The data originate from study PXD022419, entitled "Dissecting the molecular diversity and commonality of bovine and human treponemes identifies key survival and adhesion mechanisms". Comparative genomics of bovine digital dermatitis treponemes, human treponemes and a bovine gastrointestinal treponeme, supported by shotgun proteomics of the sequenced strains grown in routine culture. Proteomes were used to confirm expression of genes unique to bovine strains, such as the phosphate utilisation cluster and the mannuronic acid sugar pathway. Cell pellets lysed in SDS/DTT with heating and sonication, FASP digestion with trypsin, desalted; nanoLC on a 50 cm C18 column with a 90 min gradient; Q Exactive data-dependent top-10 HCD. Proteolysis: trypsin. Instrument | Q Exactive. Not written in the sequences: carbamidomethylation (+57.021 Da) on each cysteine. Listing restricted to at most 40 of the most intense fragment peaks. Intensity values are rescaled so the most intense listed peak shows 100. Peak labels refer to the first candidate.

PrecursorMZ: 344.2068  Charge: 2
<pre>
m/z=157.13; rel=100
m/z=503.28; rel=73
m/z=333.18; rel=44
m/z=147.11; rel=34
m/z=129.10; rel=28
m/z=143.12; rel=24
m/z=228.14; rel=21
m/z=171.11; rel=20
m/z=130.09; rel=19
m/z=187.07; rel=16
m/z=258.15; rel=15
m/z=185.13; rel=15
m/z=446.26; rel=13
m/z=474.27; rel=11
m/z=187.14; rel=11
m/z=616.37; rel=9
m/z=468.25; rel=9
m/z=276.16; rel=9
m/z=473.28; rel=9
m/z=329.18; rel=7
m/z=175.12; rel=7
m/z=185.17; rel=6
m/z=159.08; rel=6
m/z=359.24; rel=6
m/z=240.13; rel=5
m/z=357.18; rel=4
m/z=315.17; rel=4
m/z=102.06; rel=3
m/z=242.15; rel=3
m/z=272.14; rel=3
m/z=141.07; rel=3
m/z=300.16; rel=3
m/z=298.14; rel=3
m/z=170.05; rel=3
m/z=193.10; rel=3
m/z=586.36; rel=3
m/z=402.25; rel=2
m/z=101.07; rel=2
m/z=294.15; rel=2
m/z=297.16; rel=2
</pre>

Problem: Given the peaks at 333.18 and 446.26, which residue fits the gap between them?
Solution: Peak-to-peak difference 113.08; matches leucine or isoleucine (L/I), residue mass 113.08.

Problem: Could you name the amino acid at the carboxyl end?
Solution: Lysine, written K.

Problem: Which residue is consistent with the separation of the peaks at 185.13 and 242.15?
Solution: The interval measures 57.02 and matches glycine (G), residue mass 57.02.

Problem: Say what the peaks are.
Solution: 147.11: y1; 276.16: y2; 333.18: y3; 446.26: y4; 503.28: y5; 616.37: y6; 185.13: b2; 242.15: b3; 129.10: y1-H2O; 130.09: y1-NH3; 258.15: y2-H2O; 315.17: y3-H2O; 157.13: a2; 143.12: internal LG-CO; 159.08: internal GE-CO; 171.11: internal LG; 187.07: internal GE; 228.14: internal GLG; 300.16: internal LGE; 357.18: internal GLGE; 102.06: immonium E

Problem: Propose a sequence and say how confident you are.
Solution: ALGLGEK
Conf.: confident, 99%

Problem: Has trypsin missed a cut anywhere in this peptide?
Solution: Missed sites: 0.

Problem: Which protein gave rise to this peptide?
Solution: Peptidase Do (HMPREF9195_00535, A0AA87NSB3, Treponema medium), residues 320 to 326.